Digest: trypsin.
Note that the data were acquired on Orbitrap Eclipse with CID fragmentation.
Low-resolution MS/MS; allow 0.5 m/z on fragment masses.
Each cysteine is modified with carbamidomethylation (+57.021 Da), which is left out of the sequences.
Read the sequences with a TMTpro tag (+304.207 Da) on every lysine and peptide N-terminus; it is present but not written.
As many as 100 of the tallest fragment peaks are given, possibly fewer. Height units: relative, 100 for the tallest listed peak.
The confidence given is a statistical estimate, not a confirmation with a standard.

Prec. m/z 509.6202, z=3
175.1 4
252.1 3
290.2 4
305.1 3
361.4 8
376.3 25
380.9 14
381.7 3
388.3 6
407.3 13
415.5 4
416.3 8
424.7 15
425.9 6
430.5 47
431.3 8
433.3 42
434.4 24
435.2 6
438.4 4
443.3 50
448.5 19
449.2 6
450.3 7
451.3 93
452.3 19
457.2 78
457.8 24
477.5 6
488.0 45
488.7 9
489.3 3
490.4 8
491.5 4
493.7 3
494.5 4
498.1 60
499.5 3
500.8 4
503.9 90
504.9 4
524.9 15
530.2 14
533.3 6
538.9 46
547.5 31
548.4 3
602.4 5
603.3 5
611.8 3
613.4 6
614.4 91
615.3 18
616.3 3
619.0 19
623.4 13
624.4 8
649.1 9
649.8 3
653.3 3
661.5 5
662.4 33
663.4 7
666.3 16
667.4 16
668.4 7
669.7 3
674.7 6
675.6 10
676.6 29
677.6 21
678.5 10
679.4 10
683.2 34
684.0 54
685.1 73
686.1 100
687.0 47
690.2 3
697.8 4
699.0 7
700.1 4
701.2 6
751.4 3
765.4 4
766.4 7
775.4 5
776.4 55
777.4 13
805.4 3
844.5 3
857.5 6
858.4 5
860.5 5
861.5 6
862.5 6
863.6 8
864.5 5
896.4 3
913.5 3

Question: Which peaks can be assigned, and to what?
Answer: y1 (451.3), y2 (614.4), y3 (751.4), y3(2+) (376.3), y5(2+) (498.1), y6(2+) (547.5), b2 (533.3), b3 (662.4), b4 (776.4), b5 (913.5), b5(2+) (457.2), b6(2+) (538.9), b5-18(2+) (448.5), y4(2+) or y1-18 (433.3), p-18(3+) (503.9), y1 13C (452.3), y2 13C (615.3), b3 13C (663.4), b4 13C (777.4)

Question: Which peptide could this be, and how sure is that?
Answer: EVENHYK
Confidence: confident
Also possible: -

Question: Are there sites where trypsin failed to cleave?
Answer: Missed sites: 0.

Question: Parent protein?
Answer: Histone PARylation factor 1 (HPF1, Q9NWY4), residues 40 to 46.